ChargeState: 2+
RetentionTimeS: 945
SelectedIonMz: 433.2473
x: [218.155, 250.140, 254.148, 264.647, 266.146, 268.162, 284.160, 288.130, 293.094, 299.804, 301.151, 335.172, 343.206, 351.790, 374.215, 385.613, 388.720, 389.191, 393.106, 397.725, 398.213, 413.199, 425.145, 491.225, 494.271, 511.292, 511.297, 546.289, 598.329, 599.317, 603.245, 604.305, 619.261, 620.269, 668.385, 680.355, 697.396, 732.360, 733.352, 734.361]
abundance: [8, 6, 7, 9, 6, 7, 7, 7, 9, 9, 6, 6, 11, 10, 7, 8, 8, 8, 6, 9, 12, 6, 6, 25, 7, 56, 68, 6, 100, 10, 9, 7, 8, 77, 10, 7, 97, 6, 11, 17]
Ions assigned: 343.21 y3 +PAR; 511.30 y5 +PA; 598.33 y6 +S; 697.40 y7 +V; 397.73 y8²⁺ +P; 268.16 b3 +APV; 494.27 y5-NH3; 680.36 y7-NH3; 388.72 y8-H2O²⁺; 266.15 internal-PAP; 284.16 internal-PVS
Best candidate: APVSPAPAR - 0.99
PTMs: none; Chemical formula: C38H64N12O11; Precursor mass error: -2.0 ppm; Explained intensity: 47%; Cleavages seen: 5 of 8; Protein match: Dihydrolipoyllysine-residue succinyltransferase component of 2-oxoglutarate dehydrogenase complex (sucB, A0A0H3C529); Protein's organism: Caulobacter vibrioides; Measured neutral mass: 864.480 Da; Specificity: one end was not made by the enzyme; Order taken from the database: P5-A6, P7-R9

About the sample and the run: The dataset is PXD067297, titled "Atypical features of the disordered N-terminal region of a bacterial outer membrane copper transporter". Material from Caulobacter vibrioides NA1000 was analysed. Protease: trypsin. For these measurements the instrument was timsTOF Pro.